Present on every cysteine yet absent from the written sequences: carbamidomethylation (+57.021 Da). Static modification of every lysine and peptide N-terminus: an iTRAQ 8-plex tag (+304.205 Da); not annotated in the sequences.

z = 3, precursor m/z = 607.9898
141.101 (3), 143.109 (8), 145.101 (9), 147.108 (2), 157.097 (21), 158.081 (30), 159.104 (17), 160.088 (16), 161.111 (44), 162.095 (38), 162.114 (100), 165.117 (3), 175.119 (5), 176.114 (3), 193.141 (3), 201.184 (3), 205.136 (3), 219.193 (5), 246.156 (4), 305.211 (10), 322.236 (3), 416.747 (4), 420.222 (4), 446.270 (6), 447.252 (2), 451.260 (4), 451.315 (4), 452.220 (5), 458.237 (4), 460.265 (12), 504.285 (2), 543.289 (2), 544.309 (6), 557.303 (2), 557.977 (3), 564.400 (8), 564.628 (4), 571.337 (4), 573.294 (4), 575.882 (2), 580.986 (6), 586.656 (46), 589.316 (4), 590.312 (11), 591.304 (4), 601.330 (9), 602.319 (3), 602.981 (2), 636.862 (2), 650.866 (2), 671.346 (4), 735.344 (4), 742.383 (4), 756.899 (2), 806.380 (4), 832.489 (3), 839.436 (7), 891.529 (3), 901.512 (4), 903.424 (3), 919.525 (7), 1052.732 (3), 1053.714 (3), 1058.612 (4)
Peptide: RGVASGSPANVM[Oxidation]EAR (prob. 90%)
Calculated monoisotopic mass: 1820.9470 Da
Matched intensity: 29%
Bonds covered: 8 of 14
Precursor neutral mass: 1820.948 Da
Order taken from the database: R1-G6, M12-E13
Peak annotations: 586.656 parent-CH4SO 3+ | 460.265 b7 2+ | 305.211 whole tag | 601.330 b10 2+ | 839.436 y8-CH4SO | 919.525 b7 | 544.309 b9 2+ | 175.119 y1 | 452.220 y8 2+ | 671.346 y6-CH4SO | 901.512 b7-H2O | 742.383 y7-CH4SO | 806.380 y7 | 420.222 y8-CH4SO 2+ | 416.747 b6 2+ | 451.260 b7-H2O 2+ | 246.156 y2 | 735.344 y6 | 458.237 y4-CH4SO | 602.319 parent-NH3 3+ | 891.529 a7 | 903.424 y8 | 832.489 b6 | 557.303 y5-CH4SO | 650.866 b11 2+

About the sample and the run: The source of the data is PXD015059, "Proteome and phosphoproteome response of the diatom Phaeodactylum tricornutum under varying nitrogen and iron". The biological material was derived from Phaeodactylum tricornutum. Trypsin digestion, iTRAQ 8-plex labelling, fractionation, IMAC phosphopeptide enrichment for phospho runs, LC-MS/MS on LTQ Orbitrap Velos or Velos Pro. The protease used was trypsin. Measurements were performed with LTQ Orbitrap Velos as the instrument.